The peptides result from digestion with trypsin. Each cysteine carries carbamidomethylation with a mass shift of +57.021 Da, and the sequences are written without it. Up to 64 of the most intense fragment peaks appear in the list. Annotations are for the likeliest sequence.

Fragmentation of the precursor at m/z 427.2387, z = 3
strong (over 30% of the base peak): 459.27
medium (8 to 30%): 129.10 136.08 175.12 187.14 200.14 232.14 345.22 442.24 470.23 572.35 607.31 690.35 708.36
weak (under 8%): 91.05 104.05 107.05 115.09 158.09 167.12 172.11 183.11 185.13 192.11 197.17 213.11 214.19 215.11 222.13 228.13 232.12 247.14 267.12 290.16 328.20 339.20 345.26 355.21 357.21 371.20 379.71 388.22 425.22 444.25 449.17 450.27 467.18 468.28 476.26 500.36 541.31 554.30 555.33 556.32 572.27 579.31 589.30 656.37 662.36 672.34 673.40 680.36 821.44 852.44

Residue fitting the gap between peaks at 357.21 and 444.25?
Taking the difference yields 87.04, in agreement with serine (S), residue mass 87.03.

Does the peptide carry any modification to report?
The answer is no.

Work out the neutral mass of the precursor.
Take the m/z, subtract 1.00728, multiply what remains by 3, and you get 1278.694 Da.

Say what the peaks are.
175.12 = y1, 232.14 = y2, 345.22 = y3, 459.27 = y4, 572.35 = y5, 673.40 = y6, 357.21 = b3, 444.25 = b4, 607.31 = b5, 708.36 = b6, 821.44 = b7, 158.09 = y1-NH3, 215.11 = y2-NH3, 328.20 = y3-NH3, 442.24 = y4-NH3, 555.33 = y5-NH3, 656.37 = y6-NH3, 339.20 = b3-H2O, 589.30 = b5-H2O, 690.35 = b6-H2O, 214.19 = a2, 579.31 = a5, 680.36 = a6, 200.14 = int IN-CO, 228.13 = int IN, 467.18 = int DSYT, 136.08 = imm(Y)

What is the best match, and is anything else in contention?
KIDSYTINLGR
P(correct): 0.99